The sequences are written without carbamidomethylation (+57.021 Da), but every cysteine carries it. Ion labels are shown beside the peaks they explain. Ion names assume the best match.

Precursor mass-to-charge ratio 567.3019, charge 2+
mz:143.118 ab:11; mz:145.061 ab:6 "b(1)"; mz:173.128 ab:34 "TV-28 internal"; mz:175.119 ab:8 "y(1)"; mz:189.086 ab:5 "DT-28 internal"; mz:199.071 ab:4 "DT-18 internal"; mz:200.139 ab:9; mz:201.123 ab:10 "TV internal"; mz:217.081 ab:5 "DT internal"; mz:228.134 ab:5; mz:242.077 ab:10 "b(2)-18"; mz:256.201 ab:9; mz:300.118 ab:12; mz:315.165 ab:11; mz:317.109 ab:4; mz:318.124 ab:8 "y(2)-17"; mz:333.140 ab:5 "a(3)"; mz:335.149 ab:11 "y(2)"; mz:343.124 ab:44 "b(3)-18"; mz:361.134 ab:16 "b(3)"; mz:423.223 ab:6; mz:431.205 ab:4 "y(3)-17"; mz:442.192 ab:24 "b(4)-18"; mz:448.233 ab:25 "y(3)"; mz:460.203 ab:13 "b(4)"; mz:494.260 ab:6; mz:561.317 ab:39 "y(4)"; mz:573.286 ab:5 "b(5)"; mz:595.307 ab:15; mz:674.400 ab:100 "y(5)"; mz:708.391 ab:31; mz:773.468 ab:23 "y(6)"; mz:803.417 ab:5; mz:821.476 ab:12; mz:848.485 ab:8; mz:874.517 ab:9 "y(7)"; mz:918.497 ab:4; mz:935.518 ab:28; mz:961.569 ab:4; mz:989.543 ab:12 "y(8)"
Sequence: [+43.0058]-TDTVLILCR 0.99
PTMs: carbamylation on the N-terminus | Calculated mass: 1132.5910 Da | Mass error: -1.6 ppm | Explained intensity: 70% | From protein: Calcyclin-binding protein (CACYBP, Q9HB71) | Position in protein: 147-155 | Organism: Homo sapiens

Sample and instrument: Taxon: Homo sapiens. Sample conditions: strain: NB4; material: cells; medium: RPMI-1640; method: label-free nanoLC-MS/MS, Q Exactive, Top10 HCD. The proteins underwent trypsin digestion. For these spectra the fragmentation method was HCD.